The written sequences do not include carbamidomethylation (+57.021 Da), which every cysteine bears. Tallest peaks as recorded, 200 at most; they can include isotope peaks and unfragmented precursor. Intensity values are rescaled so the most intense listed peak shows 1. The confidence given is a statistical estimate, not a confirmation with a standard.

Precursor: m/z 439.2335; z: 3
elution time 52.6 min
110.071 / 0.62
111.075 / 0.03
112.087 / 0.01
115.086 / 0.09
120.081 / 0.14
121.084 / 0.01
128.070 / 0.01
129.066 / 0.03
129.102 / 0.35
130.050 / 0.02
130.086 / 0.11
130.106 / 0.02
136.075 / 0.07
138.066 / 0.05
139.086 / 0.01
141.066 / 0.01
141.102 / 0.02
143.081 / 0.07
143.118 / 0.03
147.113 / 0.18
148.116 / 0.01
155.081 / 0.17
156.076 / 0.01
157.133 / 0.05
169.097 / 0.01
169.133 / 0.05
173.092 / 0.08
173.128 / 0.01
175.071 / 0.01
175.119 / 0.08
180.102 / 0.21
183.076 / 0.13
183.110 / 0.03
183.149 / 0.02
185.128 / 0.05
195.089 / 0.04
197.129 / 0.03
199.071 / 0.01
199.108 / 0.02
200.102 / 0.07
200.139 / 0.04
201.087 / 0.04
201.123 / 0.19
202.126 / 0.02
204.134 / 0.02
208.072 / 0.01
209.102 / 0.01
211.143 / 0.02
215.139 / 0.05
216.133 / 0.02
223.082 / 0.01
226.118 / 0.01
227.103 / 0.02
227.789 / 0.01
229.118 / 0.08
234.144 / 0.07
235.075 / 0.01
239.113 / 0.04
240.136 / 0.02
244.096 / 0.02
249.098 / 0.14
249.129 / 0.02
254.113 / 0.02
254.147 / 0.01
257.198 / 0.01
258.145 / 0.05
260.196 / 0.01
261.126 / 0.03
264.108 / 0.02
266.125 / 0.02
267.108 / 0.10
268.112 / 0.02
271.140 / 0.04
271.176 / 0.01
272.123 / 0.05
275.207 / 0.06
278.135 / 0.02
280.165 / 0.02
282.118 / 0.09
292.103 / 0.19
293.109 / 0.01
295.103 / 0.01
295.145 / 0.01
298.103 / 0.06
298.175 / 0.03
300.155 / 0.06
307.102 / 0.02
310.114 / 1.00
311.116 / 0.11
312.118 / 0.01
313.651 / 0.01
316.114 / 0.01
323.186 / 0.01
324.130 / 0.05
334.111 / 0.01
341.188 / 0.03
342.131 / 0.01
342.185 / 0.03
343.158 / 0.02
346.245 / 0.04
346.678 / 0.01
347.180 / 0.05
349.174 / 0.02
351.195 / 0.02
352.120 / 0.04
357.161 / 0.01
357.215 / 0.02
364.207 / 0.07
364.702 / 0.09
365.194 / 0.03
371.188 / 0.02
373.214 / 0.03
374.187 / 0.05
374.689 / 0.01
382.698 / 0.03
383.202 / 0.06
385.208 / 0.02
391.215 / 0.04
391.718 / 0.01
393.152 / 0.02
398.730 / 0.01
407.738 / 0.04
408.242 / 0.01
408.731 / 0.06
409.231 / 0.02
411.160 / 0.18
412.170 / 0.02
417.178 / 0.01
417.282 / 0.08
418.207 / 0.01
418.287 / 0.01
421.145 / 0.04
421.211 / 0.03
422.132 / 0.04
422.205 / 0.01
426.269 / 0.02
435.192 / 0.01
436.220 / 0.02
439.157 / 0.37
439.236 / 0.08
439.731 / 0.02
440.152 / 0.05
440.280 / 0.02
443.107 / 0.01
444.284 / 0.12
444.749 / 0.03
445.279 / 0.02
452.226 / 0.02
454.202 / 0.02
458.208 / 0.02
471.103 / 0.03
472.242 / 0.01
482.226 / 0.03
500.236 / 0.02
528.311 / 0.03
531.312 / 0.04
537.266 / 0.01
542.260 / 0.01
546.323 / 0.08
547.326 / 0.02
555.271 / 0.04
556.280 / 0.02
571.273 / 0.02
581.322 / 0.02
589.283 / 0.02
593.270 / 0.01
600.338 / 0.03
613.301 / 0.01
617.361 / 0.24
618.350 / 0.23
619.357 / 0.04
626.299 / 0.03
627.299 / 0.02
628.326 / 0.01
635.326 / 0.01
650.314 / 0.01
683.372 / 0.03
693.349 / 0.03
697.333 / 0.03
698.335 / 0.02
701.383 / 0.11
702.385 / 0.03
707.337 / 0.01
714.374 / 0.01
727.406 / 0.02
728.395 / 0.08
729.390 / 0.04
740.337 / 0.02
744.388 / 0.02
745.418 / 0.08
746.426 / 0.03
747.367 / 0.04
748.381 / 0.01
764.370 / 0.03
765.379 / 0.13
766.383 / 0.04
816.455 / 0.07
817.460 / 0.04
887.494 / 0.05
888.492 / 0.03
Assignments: y1-18 = 129.102 | y1-17 = 130.086 | y1-18 iso1 = 130.106 | y1 = 147.113 | y1 iso1 = 148.116 | a2 = 173.092 | b2-18 = 183.076 | b2 = 201.087 | int. AEA-18 = 254.113 | y2-18 = 257.198 | int. AAQ = 271.140 | int. AAK = 271.176 | int. AEA = 272.123 | y2 = 275.207 | b3-18 = 298.103 | int. ADL = 300.155 | b3 = 316.114 | y3 = 346.245 | y7-18^2 = 364.207 | y7-17^2 = 364.702 | y7^2 = 373.214 | y8^2 = 408.731 | y8^2 iso1 = 409.231 | y4 = 417.282 | y4 iso1 = 418.287 | parent^3 = 439.236 | a5 = 472.242 | b5-18 = 482.226 | b5 = 500.236 | y5-18 = 528.311 | y5 = 546.323 | y5 iso1 = 547.326 | b6 = 571.273 | y6-17 = 600.338 | y6 = 617.361 | y7-18 = 727.406 | y7-17 = 728.395 | y7 = 745.418 | y7 iso1 = 746.426 | y8 = 816.455 | y8 iso1 = 817.460 | y9 = 887.494 | y9 iso1 = 888.492
Sequences that fit:
1) EADLAAQAEAAKK: 0.99
Mods: none; Bonds covered: 11 of 12; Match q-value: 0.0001; Protein match: Large ribosomal subunit protein uL11m (Mrpl11, Q9CQF0); Protein positions: 180-192; Order not shown by the fragments: E1-A2
Looks chimeric with: IM(+15.99)SSPLSK, charge 2, m/z 439.74; its peaks: y2 = 234.144 | b2 = 261.126 | b4 = 435.192 | y4 = 444.284 | y5 = 531.312 | y7 = 765.379

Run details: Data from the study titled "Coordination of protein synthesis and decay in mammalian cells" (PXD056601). The sample is from Mus musculus. The proteins underwent trypsin digestion. The fragmentation method was HCD, and the measurements were made on Orbitrap Exploris 480.